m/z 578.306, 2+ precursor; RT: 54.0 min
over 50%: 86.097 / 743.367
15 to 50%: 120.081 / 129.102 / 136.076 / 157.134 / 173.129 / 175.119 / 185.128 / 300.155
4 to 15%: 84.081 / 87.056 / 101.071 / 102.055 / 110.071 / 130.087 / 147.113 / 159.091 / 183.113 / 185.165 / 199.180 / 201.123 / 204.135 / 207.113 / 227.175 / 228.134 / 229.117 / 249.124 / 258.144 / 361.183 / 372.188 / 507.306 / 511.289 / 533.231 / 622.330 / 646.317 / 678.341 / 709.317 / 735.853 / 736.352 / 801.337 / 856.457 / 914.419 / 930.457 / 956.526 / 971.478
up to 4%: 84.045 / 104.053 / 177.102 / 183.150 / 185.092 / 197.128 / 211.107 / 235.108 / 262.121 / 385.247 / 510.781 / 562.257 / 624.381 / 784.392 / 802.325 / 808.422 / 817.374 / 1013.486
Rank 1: ALDLPLGDADR (99%)
Mods: none; Formula: C49H82N14O18; Bond coverage: 7 of 10; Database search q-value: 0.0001; Observed mass: 1154.597 Da
Fragment ions:
ion	m/z
y1 +R	175.119
y3 +AD	361.183
y5 +GD	533.231
y6 +L	646.317
y7 +P	743.367
y7++	372.188
y8 +L	856.457
y9 +D	971.478
b2 +AL	185.128
b3 +D	300.155
a2	157.134
int LD-CO	201.123
int LD	229.117
immonium L/I	86.097

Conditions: The biological material was derived from Maribacter sp. MAR_2009_72. The study asks how particle-associated Maribacter strains degrade laminarin without a canonical polysaccharide utilization locus. Maribacter sp. MAR_2009_72 was grown on limiting casamino acids alone or with added laminarin, glucose or galactose, in triplicate cultures, and whole-cell proteomes were compared. Protein cleavage by trypsin. Spectra were acquired by HCD fragmentation; the instrument was Q Exactive HF.